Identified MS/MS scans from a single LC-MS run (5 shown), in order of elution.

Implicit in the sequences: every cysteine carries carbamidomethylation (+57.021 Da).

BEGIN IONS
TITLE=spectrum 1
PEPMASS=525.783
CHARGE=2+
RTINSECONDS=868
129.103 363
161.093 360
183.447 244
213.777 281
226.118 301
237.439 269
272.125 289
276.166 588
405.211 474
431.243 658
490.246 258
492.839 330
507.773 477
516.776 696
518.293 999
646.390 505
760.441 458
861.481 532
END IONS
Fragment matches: 276.166: y2 +TR | 405.211: y3 +E | 518.293: y4 +L | 646.390: y5 +K | 760.441: y6 +N | 861.481: y7 +T | 431.243: y7++ | 272.125: b3-H2O | 161.093: a2 | 516.776: p-NH3++
Shortlist:
1. STTNKLETR selected as M+1 (90%)
Intensity explained: 69%
Bonds covered: 6 of 8
Order taken from the database: S1-T2, T8-R9

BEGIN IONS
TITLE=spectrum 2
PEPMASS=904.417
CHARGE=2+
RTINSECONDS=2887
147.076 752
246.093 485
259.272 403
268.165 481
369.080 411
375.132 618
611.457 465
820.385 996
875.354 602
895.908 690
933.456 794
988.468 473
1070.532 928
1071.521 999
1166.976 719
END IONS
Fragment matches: 820.385: y8 | 933.456: y9 +L | 1070.532: y10 +H | 246.093: b2 +MN | 375.132: b3 +E | 875.354: b7 | 988.468: b8 +L | 895.908: p-NH3++
Shortlist:
1. MNEYTVHLGSDTLGDR (90%)
Intensity explained: 57%
Bonds covered: 5 of 15
Protein's organism: Homo sapiens
Order taken from the database: M1-N2, Y4-V6, G9-R16

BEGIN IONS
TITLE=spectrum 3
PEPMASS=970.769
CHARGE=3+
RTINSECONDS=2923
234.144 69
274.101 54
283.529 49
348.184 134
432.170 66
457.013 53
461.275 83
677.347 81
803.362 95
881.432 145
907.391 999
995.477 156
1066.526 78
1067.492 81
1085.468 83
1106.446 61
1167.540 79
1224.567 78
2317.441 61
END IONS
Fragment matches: 234.144: y2 +SK | 348.184: y3 +N | 461.275: y4 +I | 677.347: y6 +SE | 881.432: y8 +GF | 995.477: y9 +N | 1066.526: y10 +A | 1224.567: y12 +GT | 274.101: b3 +GES | 432.170: b5 +AS | 1085.468: b11
Shortlist:
1. GESASPANEEITEEQNGTANGFSEINSK (90%)
Intensity explained: 41%
Bonds covered: 11 of 27
Protein's organism: Homo sapiens
Order taken from the database: G1-S3, A4-S5, P6-I11, T12-N16, G17-T18, G21-F22, S23-E24, S27-K28

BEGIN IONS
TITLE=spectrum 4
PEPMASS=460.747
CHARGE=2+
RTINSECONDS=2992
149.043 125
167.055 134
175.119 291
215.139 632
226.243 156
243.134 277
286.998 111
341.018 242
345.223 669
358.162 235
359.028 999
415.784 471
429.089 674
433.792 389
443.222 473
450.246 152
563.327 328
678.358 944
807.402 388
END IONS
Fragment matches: 175.119: y1 +R | 450.246: y3 +FQ | 563.327: y4 +L | 678.358: y5 +D | 807.402: y6 +E | 243.134: b2 +LE | 358.162: b3 +D | 215.139: a2
Shortlist:
1. LEDLFQR (95%)
Intensity explained: 42%
Bonds covered: 5 of 6
Protein's organism: Homo sapiens
Order taken from the database: F5-Q6

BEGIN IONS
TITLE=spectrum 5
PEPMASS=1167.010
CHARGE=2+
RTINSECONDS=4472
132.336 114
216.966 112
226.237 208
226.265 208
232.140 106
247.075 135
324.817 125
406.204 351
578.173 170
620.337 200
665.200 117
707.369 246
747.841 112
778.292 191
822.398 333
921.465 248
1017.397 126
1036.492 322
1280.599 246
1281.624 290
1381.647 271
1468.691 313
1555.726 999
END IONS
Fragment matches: 232.140: y2 +GR | 406.204: y4 +SS | 620.337: y6 +TI | 707.369: y7 +S | 822.398: y8 +D | 921.465: y9 +V | 1036.492: y10 +D | 1280.599: y12 +IM | 1381.647: y13 +T | 1468.691: y14 +S | 1555.726: y15 +S | 247.075: b2 +MD | 578.173: b5 +SED | 665.200: b6 +S | 778.292: b7 +I
Shortlist:
1. MDSEDSISSTIMDVDSTISSGR (99%)
Intensity explained: 77%
Bonds covered: 14 of 21
Protein's organism: Homo sapiens
Order taken from the database: M1-D2, S3-D5, I11-M12, T17-I18, G21-R22

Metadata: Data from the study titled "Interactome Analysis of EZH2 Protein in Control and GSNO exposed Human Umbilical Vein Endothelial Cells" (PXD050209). Material from Homo sapiens was analysed. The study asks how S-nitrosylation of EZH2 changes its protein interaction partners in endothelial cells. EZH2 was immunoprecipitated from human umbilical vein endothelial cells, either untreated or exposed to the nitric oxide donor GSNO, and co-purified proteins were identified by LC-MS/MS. Cells treated with 100 µM GSNO for 30 min; RIPA lysis; EZH2 immunoprecipitation on protein A magnetic beads; TCEP/iodoacetamide, trypsin digestion, C18 cleanup; nanoLC C18 110 min gradient, Orbitrap Exploris 240 DDA top 20. Experimental condition: strain: HUVEC; material: endothelial cell lysate; extract: EZH2 immunoprecipitate; treatment: GSNO; dose: 100 µM. Protease: trypsin. Note that the data were acquired on Orbitrap Exploris 240 with HCD fragmentation.